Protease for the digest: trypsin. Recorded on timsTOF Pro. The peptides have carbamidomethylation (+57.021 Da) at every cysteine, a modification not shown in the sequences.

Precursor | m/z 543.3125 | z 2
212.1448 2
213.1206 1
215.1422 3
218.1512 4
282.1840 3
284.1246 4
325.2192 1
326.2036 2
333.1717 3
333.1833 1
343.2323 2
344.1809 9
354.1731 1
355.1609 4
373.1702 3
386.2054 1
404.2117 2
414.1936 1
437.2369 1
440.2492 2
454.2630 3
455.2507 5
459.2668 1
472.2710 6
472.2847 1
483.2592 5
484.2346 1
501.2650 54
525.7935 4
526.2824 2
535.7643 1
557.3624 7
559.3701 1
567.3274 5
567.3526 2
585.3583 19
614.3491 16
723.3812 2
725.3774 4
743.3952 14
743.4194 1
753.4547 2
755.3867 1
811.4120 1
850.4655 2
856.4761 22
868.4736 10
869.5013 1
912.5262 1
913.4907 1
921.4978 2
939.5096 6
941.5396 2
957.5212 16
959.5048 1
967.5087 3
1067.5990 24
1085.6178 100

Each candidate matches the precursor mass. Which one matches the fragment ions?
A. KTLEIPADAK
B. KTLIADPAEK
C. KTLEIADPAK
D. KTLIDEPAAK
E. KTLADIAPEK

A (KTLEIPADAK). b and y ions with a match: 14 for A, 5 for B, 11 for C, 7 for D and 5 for E.

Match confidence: almost certain
Ions assigned:
ion	m/z
y2	218.15
y3	333.17
y4	404.21
y5	501.27
y6	614.35
y7	743.40
y8	856.48
y9	957.52
b3	343.23
b4	472.27
b5	585.36
b7	753.45
b8	868.47
b9	939.51
y4-H2O	386.21
y5-H2O	483.26
y5-NH3	484.23
y7-H2O	725.38
b2-NH3	213.12
b3-H2O	325.22
b3-NH3	326.20
b4-H2O	454.26
b4-NH3	455.25
b5-H2O	567.35
b8-H2O	850.47
b9-H2O	921.50
a5	557.36
p	1085.62
int PAD	284.12
int TLE	344.18
int PADA	355.16